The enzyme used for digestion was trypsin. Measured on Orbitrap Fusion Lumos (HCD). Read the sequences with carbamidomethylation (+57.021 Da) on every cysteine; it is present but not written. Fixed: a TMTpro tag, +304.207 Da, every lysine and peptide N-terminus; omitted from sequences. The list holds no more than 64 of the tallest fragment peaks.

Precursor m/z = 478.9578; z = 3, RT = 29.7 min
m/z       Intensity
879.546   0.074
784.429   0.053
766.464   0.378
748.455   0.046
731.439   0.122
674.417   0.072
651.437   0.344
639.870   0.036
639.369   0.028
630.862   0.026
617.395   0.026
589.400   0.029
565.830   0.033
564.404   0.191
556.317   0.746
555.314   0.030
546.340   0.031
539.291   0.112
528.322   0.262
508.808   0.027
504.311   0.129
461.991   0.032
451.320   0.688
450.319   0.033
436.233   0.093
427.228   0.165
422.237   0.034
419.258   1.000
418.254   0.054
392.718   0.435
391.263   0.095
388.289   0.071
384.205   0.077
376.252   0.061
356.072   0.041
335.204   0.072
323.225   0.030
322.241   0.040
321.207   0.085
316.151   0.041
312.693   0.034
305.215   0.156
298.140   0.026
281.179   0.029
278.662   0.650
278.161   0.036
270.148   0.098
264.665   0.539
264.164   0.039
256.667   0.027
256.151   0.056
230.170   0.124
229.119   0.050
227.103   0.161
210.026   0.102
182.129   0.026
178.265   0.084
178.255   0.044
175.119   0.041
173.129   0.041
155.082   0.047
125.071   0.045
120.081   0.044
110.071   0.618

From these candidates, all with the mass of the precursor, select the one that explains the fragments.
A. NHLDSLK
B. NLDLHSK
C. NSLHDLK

NHLDSLK, option A.

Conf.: 0.99
Interpreted peaks:
419.258 → b1
556.317 → b2
451.320 → y1
278.662 → b2 2+
110.071 → immonium H
392.718 → b4 2+
766.464 → y4
651.437 → y3
528.322 → a2
564.404 → y2
427.228 → b5-H2O 2+
305.215 → tag ion
539.291 → b2-NH3
270.148 → b2-NH3 2+
391.263 → a1
436.233 → b5 2+
384.205 → b4-NH3 2+
879.546 → y5
335.204 → b3 2+
784.429 → b4
229.119 → internal-LD
748.455 → y4-H2O
316.151 → internal-LDS
508.808 → y6 2+
298.140 → internal-LDS-H2O